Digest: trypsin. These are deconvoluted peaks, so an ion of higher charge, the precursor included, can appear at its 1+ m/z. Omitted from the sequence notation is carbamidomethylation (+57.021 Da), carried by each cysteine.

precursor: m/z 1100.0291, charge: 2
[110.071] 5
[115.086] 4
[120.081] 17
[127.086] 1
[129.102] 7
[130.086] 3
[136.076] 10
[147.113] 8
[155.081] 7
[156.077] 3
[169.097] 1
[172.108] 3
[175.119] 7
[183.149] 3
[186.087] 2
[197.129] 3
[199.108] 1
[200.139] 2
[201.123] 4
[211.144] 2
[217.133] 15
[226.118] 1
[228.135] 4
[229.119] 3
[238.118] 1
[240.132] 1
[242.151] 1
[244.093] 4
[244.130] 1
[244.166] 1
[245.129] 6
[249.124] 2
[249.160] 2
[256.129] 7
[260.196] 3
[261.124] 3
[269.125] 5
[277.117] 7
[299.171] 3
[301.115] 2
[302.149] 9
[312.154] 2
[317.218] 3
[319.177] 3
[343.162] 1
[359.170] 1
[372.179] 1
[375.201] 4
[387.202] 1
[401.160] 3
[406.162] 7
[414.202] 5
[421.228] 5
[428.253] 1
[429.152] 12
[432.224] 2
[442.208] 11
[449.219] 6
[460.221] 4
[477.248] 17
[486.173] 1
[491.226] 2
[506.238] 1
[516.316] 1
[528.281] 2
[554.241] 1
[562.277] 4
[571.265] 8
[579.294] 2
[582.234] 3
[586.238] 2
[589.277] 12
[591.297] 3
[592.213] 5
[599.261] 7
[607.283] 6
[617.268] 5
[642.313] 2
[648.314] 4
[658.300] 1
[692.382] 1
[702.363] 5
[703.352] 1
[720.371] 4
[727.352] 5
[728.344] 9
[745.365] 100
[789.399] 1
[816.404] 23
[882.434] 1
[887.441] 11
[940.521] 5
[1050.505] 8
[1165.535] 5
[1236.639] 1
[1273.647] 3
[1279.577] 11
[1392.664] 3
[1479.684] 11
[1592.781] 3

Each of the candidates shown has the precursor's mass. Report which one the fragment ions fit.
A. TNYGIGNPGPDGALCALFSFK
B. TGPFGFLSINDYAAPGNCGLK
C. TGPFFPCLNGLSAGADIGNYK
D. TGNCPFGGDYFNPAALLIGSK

Answer: B
The number of matched b and y ions is 3 for A, 19 for B, 2 for C and 1 for D.

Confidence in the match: 0.99
Ions assigned: 120.081: imm F, 127.086: internal-GP-CO, 129.102: y1-H2O, 130.086: y1-NH3, 136.076: imm Y, 147.113: y1, 155.081: internal-GP, 169.097: internal-AP, 201.123: internal-LS, 217.133: internal-PF-CO, 226.118: internal-APG, 228.135: a3, 238.118: b3-H2O, 240.132: internal-AAP, 245.129: internal-PF, 256.129: b3, 260.196: y2, 269.125: internal-PGN, 302.149: internal-GPF, 317.218: y3, 343.162: internal-IND, 359.170: internal-GPFG, 428.253: internal-LSIN, 429.152: internal-PGNC, 432.224: a5, 442.208: b5-H2O, 449.219: internal-PFGF, 460.221: b5, 477.248: y4, 486.173: internal-PGNCG, 579.294: a6, 589.277: b6-H2O, 591.297: y5, 599.261: internal-PGNCGL, 607.283: b6, 648.314: y6, 702.363: b7-H2O, 720.371: b7, 728.344: y7-NH3, 745.365: y7, 789.399: b8-H2O, 816.404: y8, 887.441: y9, 1050.505: y10, 1165.535: y11, 1279.577: y12, 1392.664: y13, 1479.684: y14, 1592.781: y15